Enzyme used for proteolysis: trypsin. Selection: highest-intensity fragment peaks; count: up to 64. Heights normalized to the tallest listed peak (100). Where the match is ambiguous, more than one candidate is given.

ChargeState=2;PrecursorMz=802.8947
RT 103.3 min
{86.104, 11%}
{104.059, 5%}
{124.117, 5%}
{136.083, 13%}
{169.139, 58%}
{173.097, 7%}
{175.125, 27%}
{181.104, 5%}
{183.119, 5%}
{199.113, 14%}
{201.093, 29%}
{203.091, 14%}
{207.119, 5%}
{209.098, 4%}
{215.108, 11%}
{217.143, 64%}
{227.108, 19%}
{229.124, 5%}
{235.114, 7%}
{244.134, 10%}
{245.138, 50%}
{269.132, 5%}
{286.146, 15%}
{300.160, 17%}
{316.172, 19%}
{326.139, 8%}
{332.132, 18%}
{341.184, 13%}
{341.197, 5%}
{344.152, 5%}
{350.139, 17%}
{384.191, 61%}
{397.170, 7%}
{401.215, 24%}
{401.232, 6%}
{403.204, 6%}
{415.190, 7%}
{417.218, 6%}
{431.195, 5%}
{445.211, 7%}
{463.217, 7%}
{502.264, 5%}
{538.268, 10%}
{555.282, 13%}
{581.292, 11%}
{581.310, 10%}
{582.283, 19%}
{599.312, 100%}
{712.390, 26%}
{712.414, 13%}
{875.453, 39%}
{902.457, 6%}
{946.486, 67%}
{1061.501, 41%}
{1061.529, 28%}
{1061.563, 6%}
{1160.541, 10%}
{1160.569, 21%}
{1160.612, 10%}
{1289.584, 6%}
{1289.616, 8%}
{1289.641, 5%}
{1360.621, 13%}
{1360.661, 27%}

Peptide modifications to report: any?
Modifications to report: none.

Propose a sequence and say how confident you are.
1. LMAEVDAYIPTPER	near certain, 99%

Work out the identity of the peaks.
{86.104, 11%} ?
{104.059, 5%} ?
{124.117, 5%} ?
{136.083, 13%} ?
{169.139, 58%} ?
{173.097, 7%} ?
{175.125, 27%} y1
{181.104, 5%} ?
{183.119, 5%} ?
{199.113, 14%} ?
{201.093, 29%} ?
{203.091, 14%} ?
{207.119, 5%} ?
{209.098, 4%} ?
{215.108, 11%} ?
{217.143, 64%} a2
{227.108, 19%} ?
{229.124, 5%} ?
{235.114, 7%} ?
{244.134, 10%} ?
{245.138, 50%} b2
{269.132, 5%} ?
{286.146, 15%} y2-H2O
{300.160, 17%} AEV internal
{316.172, 19%} b3
{326.139, 8%} ?
{332.132, 18%} MAE internal
{341.184, 13%} ?
{341.197, 5%} ?
{344.152, 5%} ?
{350.139, 17%} DAY internal
{384.191, 61%} y3-NH3
{397.170, 7%} ?
{401.215, 24%} y3
{401.232, 6%} ?
{403.204, 6%} ?
{415.190, 7%} ?
{417.218, 6%} a4
{431.195, 5%} MAEV internal
{445.211, 7%} b4
{463.217, 7%} DAYI internal
{502.264, 5%} y4
{538.268, 10%} ?
{555.282, 13%} ?
{581.292, 11%} ?
{581.310, 10%} y5-H2O
{582.283, 19%} y5-NH3
{599.312, 100%} y5
{712.390, 26%} y6
{712.414, 13%} ?
{875.453, 39%} y7
{902.457, 6%} ?
{946.486, 67%} y8
{1061.501, 41%} ?
{1061.529, 28%} y9
{1061.563, 6%} ?
{1160.541, 10%} ?
{1160.569, 21%} ?
{1160.612, 10%} y10
{1289.584, 6%} ?
{1289.616, 8%} ?
{1289.641, 5%} y11
{1360.621, 13%} ?
{1360.661, 27%} y12

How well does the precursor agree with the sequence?
Error in ppm: -10.4 (calculated m/z 802.9031).